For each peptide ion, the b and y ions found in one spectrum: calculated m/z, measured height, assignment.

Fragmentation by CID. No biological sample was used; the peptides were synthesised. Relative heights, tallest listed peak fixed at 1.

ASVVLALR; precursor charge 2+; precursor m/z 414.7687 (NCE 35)
159.076|0.110 b(2);
175.119|0.190 y(1);
258.145|0.150 b(3);
286.200|0.060 y(5)(2+);
288.203|0.220 y(2);
335.734|0.590 y(6)(2+);
357.213|0.490 b(4);
359.240|0.660 y(3);
379.250|0.110 y(7)(2+);
470.297|0.400 b(5);
472.324|1.000 y(4);
541.334|0.170 b(6);
571.393|0.970 y(5);
654.419|0.120 b(7);
670.461|0.370 y(6);
757.493|0.020 y(7)

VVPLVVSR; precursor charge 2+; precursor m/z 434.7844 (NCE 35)
175.119|0.010 y(1);
199.144|0.100 b(2);
335.716|1.000 y(6)(2+);
361.219|0.010 y(3);
460.288|0.020 y(4);
508.349|0.010 b(5);
670.425|0.320 y(6)

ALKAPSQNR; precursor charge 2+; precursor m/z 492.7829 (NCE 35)
175.119|0.010 y(1);
185.128|0.020 b(2);
301.156|0.010 y(5)(2+);
313.223|0.120 b(3);
384.261|0.610 b(4);
400.722|0.580 y(7)(2+);
405.727|0.010 b(8)(2+);
417.220|0.010 y(3);
457.264|0.040 y(8)(2+);
481.313|0.020 b(5);
504.252|0.020 y(4);
601.305|1.000 y(5);
672.342|0.570 y(6);
800.437|0.060 y(7)

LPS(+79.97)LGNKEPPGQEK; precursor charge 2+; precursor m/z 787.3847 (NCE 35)
276.155|0.020 y(2);
378.142|0.030 b(3);
456.743|0.010 y(8)(2+);
461.235|0.010 y(4);
491.227|0.010 b(4);
513.764|0.030 y(9)(2+);
542.275|0.050 y(10)(2+);
548.248|0.020 b(5);
557.271|0.030 b(10)(2+);
558.288|0.070 y(5);
585.781|0.010 b(11)(2+);
598.817|0.370 y(11)(2+);
649.811|0.020 b(12)(2+);
655.341|0.990 y(6);
662.291|0.060 b(6);
682.316|1.000 y(12)(2+);
714.332|0.080 b(13)(2+);
730.843|0.160 y(13)(2+);
912.479|0.050 y(8);
919.428|0.070 b(8);
1026.521|0.030 y(9);
1083.543|0.070 y(10);
1113.534|0.010 b(10);
1170.555|0.020 b(11);
1196.627|0.100 y(11);
1298.614|0.020 b(12);
1363.625|0.010 y(12)

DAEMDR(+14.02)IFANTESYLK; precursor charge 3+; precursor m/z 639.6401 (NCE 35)
187.071|0.060 b(2);
260.197|0.050 y(2);
316.114|0.190 b(3);
320.171|0.010 y(5)(2+);
366.653|0.110 b(6)(2+);
370.695|0.080 y(6)(2+);
423.260|0.290 y(3);
427.716|0.080 y(7)(2+);
447.154|0.090 b(4);
463.235|0.110 y(8)(2+);
496.729|0.630 b(8)(2+);
510.292|0.250 y(4);
532.247|0.630 b(9)(2+);
536.769|0.240 y(9)(2+);
562.181|0.070 b(5);
589.269|0.180 b(10)(2+);
593.311|0.080 y(10)(2+);
678.370|0.060 y(11)(2+);
704.314|0.130 b(12)(2+);
732.298|0.210 b(6);
735.883|0.390 y(12)(2+);
740.383|0.230 y(6);
747.830|0.090 b(13)(2+);
801.403|1.000 y(13)(2+);
829.362|0.040 b(14)(2+);
845.382|0.620 b(7);
854.425|0.590 y(7);
865.925|0.700 y(14)(2+);
885.904|0.100 b(15)(2+);
901.443|0.020 y(15)(2+);
925.463|0.540 y(8);
992.451|0.190 b(8);
1063.488|0.170 b(9);
1072.531|0.240 y(9);
1177.531|0.040 b(10)

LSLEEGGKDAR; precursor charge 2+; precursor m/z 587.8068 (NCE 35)
175.119|0.030 y(1);
201.123|0.030 b(2);
246.156|0.830 y(2);
361.183|0.050 y(3);
366.685|0.030 y(7)(2+);
431.207|0.060 y(8)(2+);
443.250|0.060 b(4);
487.749|0.230 y(9)(2+);
489.278|0.040 y(4);
500.751|0.020 b(10)(2+);
531.265|0.140 y(10)(2+);
546.299|0.100 y(5);
572.293|0.070 b(5);
603.321|0.200 y(6);
629.314|0.010 b(6);
686.336|0.020 b(7);
732.363|0.300 y(7);
814.430|0.060 b(8);
861.406|0.190 y(8);
929.457|1.000 b(9);
974.490|0.040 y(9);
1000.495|0.040 b(10);
1061.522|0.010 y(10)

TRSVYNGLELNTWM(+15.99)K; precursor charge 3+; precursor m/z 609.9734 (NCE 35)
240.617|0.012 y(3)(2+);
258.156|0.035 b(2);
294.148|0.093 y(2);
345.188|0.012 b(3);
348.163|0.035 y(5)(2+);
361.185|0.070 b(6)(2+);
389.696|0.128 b(7)(2+);
404.705|0.244 y(6)(2+);
444.257|0.116 b(4);
446.238|0.582 b(8)(2+);
469.226|0.267 y(7)(2+);
480.228|0.314 y(3);
510.759|0.802 b(9)(2+);
525.768|0.140 y(8)(2+);
554.279|0.140 y(9)(2+);
567.301|1.000 b(10)(2+);
581.275|0.558 y(4);
624.323|0.198 b(11)(2+);
674.846|0.419 b(12)(2+);
692.832|0.058 y(11)(2+);
695.318|0.744 y(5);
721.363|0.140 b(6);
742.366|0.047 y(12)(2+);
767.886|0.186 b(13)(2+);
778.384|0.326 b(7);
785.882|0.058 y(13)(2+);
808.402|0.744 y(6);
841.404|0.884 b(14)(2+);
863.933|0.023 y(14)(2+);
891.468|0.326 b(8);
937.445|0.698 y(7);
1020.511|0.314 b(9);
1050.529|0.035 y(8);
1133.595|0.035 b(10)

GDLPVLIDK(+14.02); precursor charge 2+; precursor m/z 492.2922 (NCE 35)
173.056|0.010 b(2);
276.155|0.250 y(2);
286.140|0.230 b(3);
349.726|0.210 y(6)(2+);
383.193|0.020 b(4);
389.239|0.070 y(3);
406.268|0.310 y(7)(2+);
463.781|0.020 y(8)(2+);
482.261|0.040 b(5);
502.324|0.060 y(4);
595.345|0.050 b(6);
601.392|0.070 y(5);
698.445|1.000 y(6);
708.429|0.240 b(7);
811.529|0.060 y(7);
823.456|0.020 b(8)

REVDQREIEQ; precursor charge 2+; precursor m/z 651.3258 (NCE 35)
385.219|0.020 b(3);
392.707|0.030 b(6)(2+);
401.706|0.020 y(6)(2+);
457.228|0.040 b(7)(2+);
500.246|1.000 b(4);
513.770|0.020 b(8)(2+);
573.275|0.050 y(9)(2+);
578.291|0.180 b(9)(2+);
628.305|0.070 b(5);
674.347|0.010 y(5);
784.406|0.150 b(6);
802.405|0.650 y(6);
917.432|0.010 y(7);
1016.501|0.020 y(8);
1145.543|0.030 y(9)